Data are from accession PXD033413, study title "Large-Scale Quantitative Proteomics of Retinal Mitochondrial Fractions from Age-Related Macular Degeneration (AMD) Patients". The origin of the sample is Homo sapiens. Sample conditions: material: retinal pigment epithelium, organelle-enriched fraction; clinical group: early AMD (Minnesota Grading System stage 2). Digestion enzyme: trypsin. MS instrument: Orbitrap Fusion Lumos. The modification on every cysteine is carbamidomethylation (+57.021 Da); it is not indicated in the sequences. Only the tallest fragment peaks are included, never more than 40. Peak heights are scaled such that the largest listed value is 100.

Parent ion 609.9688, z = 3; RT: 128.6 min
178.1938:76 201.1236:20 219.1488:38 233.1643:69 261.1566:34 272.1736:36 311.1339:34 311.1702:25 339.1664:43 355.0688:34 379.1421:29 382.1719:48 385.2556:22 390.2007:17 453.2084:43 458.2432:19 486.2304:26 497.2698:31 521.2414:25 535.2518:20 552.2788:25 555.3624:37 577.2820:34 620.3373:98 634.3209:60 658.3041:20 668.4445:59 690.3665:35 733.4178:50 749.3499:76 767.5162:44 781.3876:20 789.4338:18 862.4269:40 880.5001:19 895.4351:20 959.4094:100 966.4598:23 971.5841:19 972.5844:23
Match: SKGFDVFNALDLMENK, confident
Mods: none
Chemical formula: C81H126N20O26S
Precursor error: -1.5 ppm
Share of listed intensity explained: 22%
Bonds covered: 9 of 15
Source protein: Glycylpeptide N-tetradecanoyltransferase 2 (NMT2, O60551)
Protein's organism: Homo sapiens
Ions assigned: {"261.16": "y2", "390.20": "y3", "521.24": "y4", "535.25": "b5", "634.32": "b6", "749.35": "y6", "781.39": "b7", "862.43": "y7", "895.44": "b8", "966.46": "b9"}